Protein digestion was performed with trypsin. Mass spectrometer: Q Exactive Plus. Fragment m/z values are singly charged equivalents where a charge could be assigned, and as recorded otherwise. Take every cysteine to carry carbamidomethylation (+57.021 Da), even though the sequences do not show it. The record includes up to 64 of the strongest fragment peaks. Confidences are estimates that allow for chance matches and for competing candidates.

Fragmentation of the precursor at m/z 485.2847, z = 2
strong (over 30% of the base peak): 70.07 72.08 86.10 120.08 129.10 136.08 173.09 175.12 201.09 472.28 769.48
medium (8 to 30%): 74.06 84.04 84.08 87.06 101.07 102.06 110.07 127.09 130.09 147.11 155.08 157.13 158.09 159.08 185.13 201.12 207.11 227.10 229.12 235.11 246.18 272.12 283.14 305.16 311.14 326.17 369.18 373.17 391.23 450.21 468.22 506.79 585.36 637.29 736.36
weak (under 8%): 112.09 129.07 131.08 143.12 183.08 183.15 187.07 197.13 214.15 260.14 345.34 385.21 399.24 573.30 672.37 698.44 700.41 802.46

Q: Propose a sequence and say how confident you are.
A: {"AEALLPEVK": 0.99}

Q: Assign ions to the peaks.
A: 147.11 [y1], 246.18 [y2], 472.28 [y4], 585.36 [y5], 698.44 [y6], 769.48 [y7], 201.09 [b2], 272.12 [b3], 385.21 [b4], 129.10 [y1-H2O], 130.09 [y1-NH3], 183.08 [b2-H2O], 173.09 [a2], 157.13 [int AL-CO], 185.13 [int AL], 201.12 [int EV-CO], 227.10 [int PE], 229.12 [int EV], 326.17 [int PEV], 70.07 [imm P], 72.08 [imm V], 84.04 [imm E-H2O], 84.08 [imm K-NH3], 86.10 [imm L/I], 102.06 [imm E]

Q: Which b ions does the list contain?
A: b2, b3 and b4.

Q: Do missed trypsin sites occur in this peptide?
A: There are none.

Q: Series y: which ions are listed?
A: y1, y2, y4, y5, y6 and y7.

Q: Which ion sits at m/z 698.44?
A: The ion observed at m/z 698.44 is y6. It represents the last 6 residues (LLPEVK), charge 1+.